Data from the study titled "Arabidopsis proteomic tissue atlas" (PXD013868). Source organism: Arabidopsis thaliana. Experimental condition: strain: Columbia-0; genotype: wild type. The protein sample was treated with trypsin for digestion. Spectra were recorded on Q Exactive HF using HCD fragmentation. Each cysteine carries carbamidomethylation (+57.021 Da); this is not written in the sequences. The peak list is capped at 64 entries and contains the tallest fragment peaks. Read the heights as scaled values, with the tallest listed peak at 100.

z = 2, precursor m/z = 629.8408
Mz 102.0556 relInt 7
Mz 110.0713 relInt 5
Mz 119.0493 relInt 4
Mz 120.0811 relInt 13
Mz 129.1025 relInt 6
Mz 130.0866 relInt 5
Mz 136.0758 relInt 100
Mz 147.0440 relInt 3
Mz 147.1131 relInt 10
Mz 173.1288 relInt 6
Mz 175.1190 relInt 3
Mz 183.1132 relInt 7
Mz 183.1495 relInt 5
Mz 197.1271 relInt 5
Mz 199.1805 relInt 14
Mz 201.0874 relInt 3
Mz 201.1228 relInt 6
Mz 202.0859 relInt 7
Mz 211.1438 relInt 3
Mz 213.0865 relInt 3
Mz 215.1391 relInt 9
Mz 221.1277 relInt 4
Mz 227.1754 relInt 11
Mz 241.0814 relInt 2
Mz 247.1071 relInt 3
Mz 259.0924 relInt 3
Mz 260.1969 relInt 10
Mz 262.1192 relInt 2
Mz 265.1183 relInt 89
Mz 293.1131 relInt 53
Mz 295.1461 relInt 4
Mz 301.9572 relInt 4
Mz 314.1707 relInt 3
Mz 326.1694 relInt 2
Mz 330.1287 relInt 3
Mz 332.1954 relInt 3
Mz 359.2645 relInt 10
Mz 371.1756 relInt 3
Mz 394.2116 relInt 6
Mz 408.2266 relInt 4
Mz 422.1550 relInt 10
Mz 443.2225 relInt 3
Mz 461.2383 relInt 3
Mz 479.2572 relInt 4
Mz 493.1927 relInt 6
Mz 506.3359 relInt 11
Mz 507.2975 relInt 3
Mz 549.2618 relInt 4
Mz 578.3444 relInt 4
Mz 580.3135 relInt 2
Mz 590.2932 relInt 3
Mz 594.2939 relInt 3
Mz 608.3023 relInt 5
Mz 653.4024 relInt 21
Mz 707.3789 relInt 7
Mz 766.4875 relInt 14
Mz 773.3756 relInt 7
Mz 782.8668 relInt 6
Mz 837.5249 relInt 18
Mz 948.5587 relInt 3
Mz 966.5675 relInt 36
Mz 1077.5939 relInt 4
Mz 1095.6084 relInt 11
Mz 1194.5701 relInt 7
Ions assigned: y1 147.1131 | y2 260.1969 | y3 359.2645 | y4 506.3359 | y5 653.4024 | y6 766.4875 | y7 837.5249 | y8 966.5675 | y9 1095.6084 | b2 293.1131 | b3 422.1550 | b4 493.1927 | y1-H2O 129.1025 | y1-NH3 130.0866 | y8-H2O 948.5587 | y9-H2O 1077.5939 | a2 265.1183 | EA internal 201.0874 | EE-H2O internal 241.0814 | EE internal 259.0924 | FF internal 295.1461 | EAI internal 314.1707 | EEA internal 330.1287 | AIF internal 332.1954 | FFV internal 394.2116 | IFF internal 408.2266 | EAIF internal 461.2383 | IFFV internal 507.2975 | Imm-E 102.0556 | Imm-F 120.0811 | Imm-Y 136.0758
Ranking:
* YEEAIFFVIK (0.99)
Modifications: none
Molecular formula: C63H91N11O16
Monoisotopic mass: 1257.6645 Da
Precursor mass error: +2.0 ppm
Intensity explained: 74%
Measured neutral mass: 1257.667 Da
Residues whose order the peaks leave open: none